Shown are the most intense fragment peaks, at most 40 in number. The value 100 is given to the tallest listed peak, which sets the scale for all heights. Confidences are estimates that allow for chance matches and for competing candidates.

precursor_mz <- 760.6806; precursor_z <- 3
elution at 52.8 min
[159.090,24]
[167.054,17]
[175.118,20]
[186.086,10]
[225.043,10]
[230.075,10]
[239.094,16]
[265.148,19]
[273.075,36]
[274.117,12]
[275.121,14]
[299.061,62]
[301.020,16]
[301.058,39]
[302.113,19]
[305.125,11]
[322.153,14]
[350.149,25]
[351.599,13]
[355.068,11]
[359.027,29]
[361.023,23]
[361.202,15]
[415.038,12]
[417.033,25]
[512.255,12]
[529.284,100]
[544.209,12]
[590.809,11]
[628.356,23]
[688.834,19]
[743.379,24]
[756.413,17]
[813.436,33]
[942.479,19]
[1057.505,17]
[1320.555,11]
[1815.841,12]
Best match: VKEGTFTNC[Carbamidomethyl]DADEGQVPAWR (highly likely, 90%)
Elemental formula: C97H146N28O34S
Monoisotopic mass: 2279.0277 Da
Matched intensity: 38%
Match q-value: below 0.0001
Protein: LPS-assembly protein LptD (NITMOv2_1443, A0A0K2GA99)
Order not fixed by the main ion series: V1-A11, P17-A18
Fragment matches:
[159.090,24] = immonium W
[167.054,17] = none
[175.118,20] = y1
[186.086,10] = none
[225.043,10] = none
[230.075,10] = none
[239.094,16] = none
[265.148,19] = y4++
[273.075,36] = none
[274.117,12] = none
[275.121,14] = none
[299.061,62] = none
[301.020,16] = none
[301.058,39] = none
[302.113,19] = none
[305.125,11] = none
[322.153,14] = none
[350.149,25] = none
[351.599,13] = none
[355.068,11] = none
[359.027,29] = none
[361.023,23] = none
[361.202,15] = y2
[415.038,12] = none
[417.033,25] = none
[512.255,12] = y4-NH3
[529.284,100] = y4
[544.209,12] = none
[590.809,11] = none
[628.356,23] = y5
[688.834,19] = none
[743.379,24] = none
[756.413,17] = y6
[813.436,33] = y7
[942.479,19] = y8
[1057.505,17] = y9
[1320.555,11] = b12-H2O
[1815.841,12] = none

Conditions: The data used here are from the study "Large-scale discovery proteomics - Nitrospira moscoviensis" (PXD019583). This one is from Nitrospira moscoviensis. Experimental condition: run type: fraction series; strain: M-1; genome: NZ_CP011801.1; material: cells; medium: NOB mineral salts medium with nitrite; setting: membrane bioreactor, steady state; extract: soluble protein fraction, high pH reversed-phase fractionated; fraction: high pH fraction 8. The proteins underwent trypsin digestion. The experiment used Q Exactive as its mass spectrometer.